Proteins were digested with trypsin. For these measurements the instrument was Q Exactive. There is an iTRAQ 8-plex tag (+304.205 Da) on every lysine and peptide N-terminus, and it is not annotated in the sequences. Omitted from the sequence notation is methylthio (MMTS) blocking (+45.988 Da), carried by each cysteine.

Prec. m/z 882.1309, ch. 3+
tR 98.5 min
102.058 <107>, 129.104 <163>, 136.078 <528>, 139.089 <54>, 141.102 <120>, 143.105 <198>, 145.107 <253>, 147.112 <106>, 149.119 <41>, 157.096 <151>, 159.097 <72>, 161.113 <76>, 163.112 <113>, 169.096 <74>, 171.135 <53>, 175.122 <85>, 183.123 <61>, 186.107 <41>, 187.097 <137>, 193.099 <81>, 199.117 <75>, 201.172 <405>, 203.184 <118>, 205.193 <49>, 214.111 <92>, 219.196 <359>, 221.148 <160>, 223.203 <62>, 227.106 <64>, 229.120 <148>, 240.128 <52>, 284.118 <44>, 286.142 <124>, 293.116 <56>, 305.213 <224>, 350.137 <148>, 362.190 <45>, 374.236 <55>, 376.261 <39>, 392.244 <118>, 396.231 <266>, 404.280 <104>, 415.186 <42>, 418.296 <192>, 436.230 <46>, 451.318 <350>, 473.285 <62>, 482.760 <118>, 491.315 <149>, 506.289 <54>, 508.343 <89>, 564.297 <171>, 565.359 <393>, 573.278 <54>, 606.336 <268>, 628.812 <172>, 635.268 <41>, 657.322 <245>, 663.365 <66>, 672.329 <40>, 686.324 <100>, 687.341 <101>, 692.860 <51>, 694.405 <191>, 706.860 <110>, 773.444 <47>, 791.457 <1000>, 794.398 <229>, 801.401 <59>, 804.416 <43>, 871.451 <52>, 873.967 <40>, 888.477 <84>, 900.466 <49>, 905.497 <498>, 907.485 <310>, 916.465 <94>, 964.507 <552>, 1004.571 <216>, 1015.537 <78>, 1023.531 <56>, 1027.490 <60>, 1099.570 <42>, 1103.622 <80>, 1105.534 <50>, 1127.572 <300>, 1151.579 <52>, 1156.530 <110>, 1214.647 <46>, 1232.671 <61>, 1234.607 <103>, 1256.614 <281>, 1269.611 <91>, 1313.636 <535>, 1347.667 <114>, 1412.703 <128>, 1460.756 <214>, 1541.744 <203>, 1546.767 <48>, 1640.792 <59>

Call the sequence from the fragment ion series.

The precursor appears at m/z 882.1309 with charge 3+; its neutral mass is 2643.371 Da.

y series from the C-terminal end, starting value H2O + H+ (19.018):
y1 451.318: +432.300 = K(+304.21)
y2 508.343: +57.025 = G
y3 565.359: +57.016 = G
y4 694.405: +129.046 = E
y5 791.457: +97.052 = P
y6 905.497: +114.040 = N
y7 1004.571: +99.074 = V
y8 1103.622: +99.051 = V
y9 1232.671: +129.049 = E
Intact peptide (MH+) less the final y ion: 1411.71 = a gap (residues unknown)

The b ladder begins at 1.007 (a proton) and is read from the N-terminus:
b1 392.244: +391.237 = S with the terminal +304.21
b2 491.315: +99.071 = V
b3 606.336: +115.021 = perhaps D
b4 663.365: +57.029 = G
b5 794.398: +131.033 = M
b6 907.485: +113.087 = L/I
b7 964.507: +57.022 = G
b8 1127.572: +163.065 = Y
b9 1256.614: +129.042 = E
b10 1313.636: +57.022 = G
b11 1412.703: +99.067 = V
b12 1541.744: +129.041 = E

From these steps alone: SV[115.021]GMLGYEGVEVVNPEGGK. L is written for L/I.

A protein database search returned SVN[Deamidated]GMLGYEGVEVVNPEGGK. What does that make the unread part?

N[Deamidated] accounts for the 115.021 gap (calc. 115.027).
Calculated mass 2643.368 Da; observed 2643.371 Da.

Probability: 0.99
Peak labels: 129.104 is int GV-CO; 136.078 is immonium Y; 157.096 is int GV; 229.120 is int VE; 305.213 is whole tag; 350.137 is int GYE; 392.244 is b_1; 396.231 is y_5^2+; 451.318 is y_1; 491.315 is b_2; 508.343 is y_2; 565.359 is y_3; 606.336 is b_3; 663.365 is b_4; 694.405 is y_4; 773.444 is y_5-H2O; 791.457 is y_5; 794.398 is b_5; 888.477 is y_6-NH3; 905.497 is y_6; 907.485 is b_6; 964.507 is b_7; 1004.571 is y_7; 1099.570 is a_8; 1103.622 is y_8; 1127.572 is b_8; 1232.671 is y_9; 1256.614 is b_9; 1313.636 is b_10; 1412.703 is b_11; 1541.744 is b_12